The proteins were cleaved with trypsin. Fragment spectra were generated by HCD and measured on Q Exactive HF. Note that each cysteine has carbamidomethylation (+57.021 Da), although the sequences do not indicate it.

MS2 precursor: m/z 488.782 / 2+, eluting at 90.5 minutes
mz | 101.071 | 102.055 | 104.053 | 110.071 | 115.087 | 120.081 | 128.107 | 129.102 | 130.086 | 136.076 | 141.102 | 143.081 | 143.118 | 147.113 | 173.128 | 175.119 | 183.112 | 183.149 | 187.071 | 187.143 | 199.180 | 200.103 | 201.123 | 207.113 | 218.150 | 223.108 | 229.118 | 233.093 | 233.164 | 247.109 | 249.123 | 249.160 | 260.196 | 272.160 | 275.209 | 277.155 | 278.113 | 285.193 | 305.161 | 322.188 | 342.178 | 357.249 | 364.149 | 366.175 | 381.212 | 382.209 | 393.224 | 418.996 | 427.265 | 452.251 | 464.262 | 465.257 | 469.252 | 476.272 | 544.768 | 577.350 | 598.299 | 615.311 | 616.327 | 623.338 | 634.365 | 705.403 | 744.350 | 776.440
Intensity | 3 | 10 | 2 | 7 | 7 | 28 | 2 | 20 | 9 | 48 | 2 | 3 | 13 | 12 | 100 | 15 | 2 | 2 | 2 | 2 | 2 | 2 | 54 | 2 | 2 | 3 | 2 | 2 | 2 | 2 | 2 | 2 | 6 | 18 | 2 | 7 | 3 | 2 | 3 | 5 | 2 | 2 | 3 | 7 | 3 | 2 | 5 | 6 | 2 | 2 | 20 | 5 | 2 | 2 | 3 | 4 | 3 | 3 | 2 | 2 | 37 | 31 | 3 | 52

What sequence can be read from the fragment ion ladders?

The precursor is at m/z 488.782, its charge is 2+, and its neutral mass is 975.549 Da.

Start at 19.018 (water plus a proton) and follow the y series from the C-terminus:
y1 175.119: +156.101 = R
y2 322.188: +147.069 = F
y3 393.224: +71.036 = A
y4 464.262: +71.038 = A
y5 577.350: +113.088 = L/I
y6 634.365: +57.015 = G
y7 705.403: +71.038 = A
y8 776.440: +71.037 = A
Taking the last y ion from MH+ leaves 200.12 = possibly L/I + S, or T + V (order not shown)

b-ion series, N-terminus onward, starting at 1.007 (a proton):
b2 201.123: +200.116 = possibly L/I + S, or T + V (order not shown)
b3 272.160: +71.037 = A

The steps fix (200.116 Da)AAGLAAFR, where a mass stands for residues that they leave open. L stands for leucine or isoleucine, which have the same mass.

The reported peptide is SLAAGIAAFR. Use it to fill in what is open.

Gap 200.116 -> SL (200.116)
Calculated mass 975.550 Da; observed 975.549 Da.

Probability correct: 99%
Annotation: 173.128 a2, 201.123 b2, 776.440 y8, 634.365 y6, 705.403 y7, 120.081 immonium F, 464.262 y4, 272.160 b3, 175.119 y1, 115.087 int(AA-CO), 393.224 y3, 322.188 y2, 577.350 y5, 143.081 int(AA), 305.161 y2-NH3, 382.209 b5-H2O, 200.103 int(AAG), 183.112 b2-H2O